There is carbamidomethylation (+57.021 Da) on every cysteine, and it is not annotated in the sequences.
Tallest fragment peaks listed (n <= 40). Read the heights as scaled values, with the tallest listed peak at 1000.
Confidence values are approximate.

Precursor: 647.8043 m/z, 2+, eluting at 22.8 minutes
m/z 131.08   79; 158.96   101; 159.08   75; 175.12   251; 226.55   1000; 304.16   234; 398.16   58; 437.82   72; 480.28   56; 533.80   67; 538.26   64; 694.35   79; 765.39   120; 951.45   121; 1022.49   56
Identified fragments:
y1: 175.12
y4: 538.26
y6: 694.35
y7: 765.39
y9: 951.45
y10: 1022.49
b2: 159.08
a2: 131.08
What it could be:
1. SAGGAGEAGVEAYR 99%
Molecular formula: C53H83N17O21 | Calculated mass: 1293.5949 Da | Mass error: -0.7 ppm | Observed mass: 1293.594 Da | Stretches of unproven order: S1-A2, G6-E7, G9-V10, E11-Y13

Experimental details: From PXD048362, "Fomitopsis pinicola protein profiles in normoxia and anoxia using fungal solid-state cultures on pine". Source species: Fomitopsis pinicola. Cleaved with trypsin. For these measurements the instrument was Orbitrap Exploris 480.